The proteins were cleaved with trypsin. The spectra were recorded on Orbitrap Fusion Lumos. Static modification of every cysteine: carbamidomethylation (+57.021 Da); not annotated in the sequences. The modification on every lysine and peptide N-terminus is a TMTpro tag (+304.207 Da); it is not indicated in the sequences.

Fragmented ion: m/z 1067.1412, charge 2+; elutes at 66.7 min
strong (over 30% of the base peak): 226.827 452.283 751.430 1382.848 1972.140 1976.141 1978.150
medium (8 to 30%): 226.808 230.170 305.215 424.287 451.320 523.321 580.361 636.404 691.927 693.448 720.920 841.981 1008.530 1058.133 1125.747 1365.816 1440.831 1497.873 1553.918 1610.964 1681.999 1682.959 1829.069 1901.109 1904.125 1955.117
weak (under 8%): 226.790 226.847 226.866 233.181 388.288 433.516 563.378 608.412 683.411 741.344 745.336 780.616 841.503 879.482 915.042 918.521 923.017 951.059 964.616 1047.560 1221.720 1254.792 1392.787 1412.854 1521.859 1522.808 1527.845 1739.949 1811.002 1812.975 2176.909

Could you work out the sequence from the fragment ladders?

The precursor appears at m/z 1067.1412 with charge 2+; its neutral mass is 2132.268 Da.

With water plus a proton (19.018) as the starting point, the y ladder from the C-terminus reads:
y1 451.320: +432.302 = K(+304.21)
y2 580.361: +129.041 = E
y3 693.448: +113.087 = L/I
y4 1125.747: +432.299 = K(+304.21)
y5 1254.792: +129.045 = E
y6 1382.848: +128.056 = Q
y7 1497.873: +115.025 = D
y8 1610.964: +113.091 = L/I
y9 1681.999: +71.035 = A
MH+ exceeds the last y ion by 451.28, corresponding to F with the terminal +304.21

b series | from N-terminus | start H+ (1.007):
b1 452.283: +451.276 = F with the terminal +304.21
b2 523.321: +71.038 = A
b3 636.404: +113.083 = L/I
b4 751.430: +115.026 = D
b5 879.482: +128.052 = Q
b6 1008.530: +129.048 = E
b7 1440.831: +432.301 = K(+304.21)
b8 1553.918: +113.087 = L/I
b9 1682.959: +129.041 = E
Spacing between the final b ion and MH+ minus water: 432.31 = K(+304.21)

Match = FAIDQEKLEK, mass (calc.) = 2132.266 Da. The steps do not tell L from I, so the letters chosen there are not shown by the ladders.

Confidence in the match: secure, 99%
Peak annotations:
cleaved tag 305.215
a1 424.287
y1 451.320
b1 452.283
b2 523.321
y2 580.361
a3 608.412
b3 636.404
y6-17^2 683.411
y6^2 691.927
y3 693.448
b7^2 720.920
b4 751.430
y9^2 841.503
b9^2 841.981
b5 879.482
b6 1008.530
parent-18^2 1058.133
y4 1125.747
y5 1254.792
y6-17 1365.816
y6 1382.848
b7 1440.831
y7 1497.873
b8 1553.918
y8 1610.964
y9 1681.999
b9 1682.959